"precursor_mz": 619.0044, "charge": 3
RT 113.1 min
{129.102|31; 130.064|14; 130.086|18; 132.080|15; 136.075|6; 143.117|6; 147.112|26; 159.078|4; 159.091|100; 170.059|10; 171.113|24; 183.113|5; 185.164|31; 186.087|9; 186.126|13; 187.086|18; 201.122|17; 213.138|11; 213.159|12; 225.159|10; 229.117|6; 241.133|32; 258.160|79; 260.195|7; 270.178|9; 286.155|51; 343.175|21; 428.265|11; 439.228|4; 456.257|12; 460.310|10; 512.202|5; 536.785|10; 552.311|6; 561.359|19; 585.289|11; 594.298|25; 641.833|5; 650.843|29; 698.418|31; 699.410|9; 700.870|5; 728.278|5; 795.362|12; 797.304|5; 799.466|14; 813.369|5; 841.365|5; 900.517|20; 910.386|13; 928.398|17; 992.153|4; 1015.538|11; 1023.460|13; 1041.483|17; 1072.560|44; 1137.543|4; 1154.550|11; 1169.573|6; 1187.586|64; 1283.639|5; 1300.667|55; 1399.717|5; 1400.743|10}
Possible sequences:
#1 LGVWVLDGDTTHTSLLK (0.99)
PTMs: none
Explained intensity: 74%
Cleavages seen: 14 of 16
From protein: Dynein light intermediate chain (MEDL_25344, A0A8S3RSU2)
Species: Mytilus edulis
Assignments: 129.102: y1-H2O, 130.086: y1-NH3, 143.117: a2, 147.112: y1, 159.091: imm(W), 171.113: b2, 183.113: int. SL-H2O, 185.164: int. VL-CO, 201.122: int. SL, 213.159: int. VL, 229.117: int. LD, 258.160: int. VW-CO, 260.195: y2, 270.178: b3, 286.155: int. VW, 343.175: int. GVW, 428.265: a4, 439.228: int. HTSL, 456.257: b4, 460.310: y4, 536.785: y10²⁺, 561.359: y5, 585.289: y11-H2O²⁺, 594.298: y11²⁺, 641.833: y12-H2O²⁺, 650.843: y12²⁺, 698.418: y6, 799.466: y7, 900.517: y8, 1015.538: y9, 1072.560: y10, 1169.573: y11-H2O, 1187.586: y11, 1283.639: y12-NH3, 1300.667: y12

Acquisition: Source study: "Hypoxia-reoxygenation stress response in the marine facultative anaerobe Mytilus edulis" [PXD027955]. The biological source of the sample is Mytilus edulis. The sample: material: digestive gland mitochondria; extract: phosphoprotein enrichment; treatment: normoxic control. The peptides result from digestion with trypsin. Mass spectrometer used: Q Exactive.